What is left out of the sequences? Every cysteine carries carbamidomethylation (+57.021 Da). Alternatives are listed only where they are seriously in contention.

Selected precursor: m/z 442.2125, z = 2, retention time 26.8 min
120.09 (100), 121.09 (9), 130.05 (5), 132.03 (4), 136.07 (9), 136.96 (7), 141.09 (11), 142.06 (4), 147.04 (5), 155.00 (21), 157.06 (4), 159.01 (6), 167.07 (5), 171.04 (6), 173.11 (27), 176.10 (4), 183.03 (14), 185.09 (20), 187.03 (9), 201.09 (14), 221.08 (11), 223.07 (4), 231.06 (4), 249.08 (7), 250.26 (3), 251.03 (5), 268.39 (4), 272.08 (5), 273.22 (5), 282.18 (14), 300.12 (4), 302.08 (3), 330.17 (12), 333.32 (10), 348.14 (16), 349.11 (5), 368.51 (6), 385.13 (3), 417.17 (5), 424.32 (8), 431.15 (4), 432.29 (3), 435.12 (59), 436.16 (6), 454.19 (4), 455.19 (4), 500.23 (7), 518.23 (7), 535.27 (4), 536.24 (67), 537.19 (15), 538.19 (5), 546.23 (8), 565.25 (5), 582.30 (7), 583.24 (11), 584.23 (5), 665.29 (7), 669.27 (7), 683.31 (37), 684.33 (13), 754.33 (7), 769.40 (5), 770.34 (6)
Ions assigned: 185.09: y1 +R[+10.0083], 435.12: y3 +SY, 536.24: y4 +T, 683.31: y5 +F, 754.33: y6 +A, 201.09: b2 +EA, 167.07: y1-H2O, 417.17: y3-H2O, 665.29: y5-H2O, 333.32: y5-H2O++, 183.03: b2-H2O, 431.15: b4-H2O, 173.11: a2, 330.17: b3-H2O or y2-H2O, 348.14: b3 or y2, 120.09: imm. F, 136.07: imm. Y, 436.16: y3 isotope, 537.19: y4 isotope, 684.33: y5 isotope
Proposed peptides:
1) EAFTSYR[+10.0083], 99%
Modifications: a heavy SILAC label on R7
Molecular formula: C33[13C]6H56N6[15N]4O13
Precursor mass error: -0.7 ppm
Share of listed intensity explained: 62%
Backbone bonds with an ion: 5 of 6
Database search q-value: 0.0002
Protein: 25S rRNA (cytosine(2870)-C(5))-methyltransferase (NOP2, P40991)
Location: 511-517
Species: Saccharomyces cerevisiae
Neutral mass: 882.410 Da

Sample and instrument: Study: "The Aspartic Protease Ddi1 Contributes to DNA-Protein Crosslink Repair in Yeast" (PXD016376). Organism(s): Saccharomyces cerevisiae. Sample conditions: material: chromatin fraction. Protease used: trypsin. These are HCD spectra acquired on Orbitrap Fusion. Fragment tolerance: 0.5 m/z.